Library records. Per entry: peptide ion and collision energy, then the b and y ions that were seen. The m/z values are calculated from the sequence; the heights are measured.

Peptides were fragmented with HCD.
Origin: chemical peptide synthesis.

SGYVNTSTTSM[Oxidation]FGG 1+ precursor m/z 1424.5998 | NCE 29
BEGIN PEAKS
280.129|23 y3
308.124|61 b3
427.165|65 y4
514.197|66 y5
615.244|36 y6
622.283|100 b6
709.315|49 b7
716.292|80 y7
803.324|97 y8
904.372|76 y9
911.411|45 b9
1018.415|62 y10
1292.546|36 b12
END PEAKS

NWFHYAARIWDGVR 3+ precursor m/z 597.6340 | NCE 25
BEGIN PEAKS
175.119|2 y1
301.130|21 b2
331.209|15 y3
448.198|8 b3
522.291|8 y9(2+)
523.751|2 b8(2+)
580.293|2 b9(2+)
585.257|4 b4
603.823|23 y10(2+)
672.352|54 y11(2+)
730.847|10 b11(2+)
745.886|100 y12(2+)
838.926|4 y13(2+)
END PEAKS

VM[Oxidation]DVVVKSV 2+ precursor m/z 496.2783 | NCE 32
BEGIN PEAKS
118.086|12 y1
205.118|52 y2
247.111|64 b2
333.213|100 y3
362.138|97 b3
432.282|46 y4
437.739|7 b8(2+)
446.744|18 y8(2+)
461.206|72 b4
531.350|37 y5
560.275|43 b5
630.419|15 y6
659.343|10 b6
745.445|46 y7
874.470|3 b8
892.481|22 y8
END PEAKS

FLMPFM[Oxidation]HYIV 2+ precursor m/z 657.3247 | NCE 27
BEGIN PEAKS
118.086|3 y1
231.170|7 y2
261.160|100 b2
392.200|8 b3
460.712|2 b7(2+)
461.728|16 y7(2+)
527.248|26 y8(2+)
531.293|6 y4
542.243|6 b8(2+)
598.785|4 b9(2+)
825.396|3 y6
922.449|82 y7
1053.490|41 y8
1083.479|7 b8
1196.563|2 b9
END PEAKS

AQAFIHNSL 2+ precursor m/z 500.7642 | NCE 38
BEGIN PEAKS
110.071|97 H immonium
132.102|8 y1
200.103|100 b2
219.134|10 y2
271.140|22 b3
333.177|7 y3
418.208|2 b4
470.236|76 y4
730.388|6 y6
801.425|10 y7
END PEAKS

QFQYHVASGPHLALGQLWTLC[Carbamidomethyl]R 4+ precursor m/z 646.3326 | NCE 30
BEGIN PEAKS
175.119|9 y1
275.144|4 y4(2+)
335.150|11 y2
368.184|5 y5(2+)
404.193|4 b3
448.234|25 y3
479.574|2 b13(3+)
536.276|5 b15(3+)
549.281|100 y4
609.327|1 y10(2+)
626.797|9 b11(2+)
683.339|10 b12(2+)
718.857|16 b13(2+)
735.361|87 y5
775.399|15 b14(2+)
803.404|10 b21(3+)
803.910|38 b15(2+)
848.445|18 y6
854.951|2 y15(2+)
867.939|49 b16(2+)
890.470|5 y16(2+)
924.481|19 b17(2+)
1018.474|5 b9
1033.525|9 y8
1146.609|2 y9
1217.646|4 y10
END PEAKS

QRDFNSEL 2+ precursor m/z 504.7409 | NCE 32
BEGIN PEAKS
132.102|100 y1
285.167|6 b2
331.156|6 b5(2+)
374.672|17 b6(2+)
400.194|17 b3
547.262|28 b4
661.305|77 b5
748.337|68 b6
877.380|77 b7
END PEAKS

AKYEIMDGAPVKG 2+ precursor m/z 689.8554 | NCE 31
BEGIN PEAKS
200.139|73 b2
204.134|59 y2
363.203|26 b3
400.255|67 y4
492.245|16 b4
528.314|33 y6
605.329|14 b5
643.341|19 y7
654.337|25 y12(2+)
774.381|46 y8
851.397|12 b7
887.466|38 y9
908.418|8 b8
979.455|33 b9
1016.508|44 y10
1175.577|19 b11
1179.571|100 y11
END PEAKS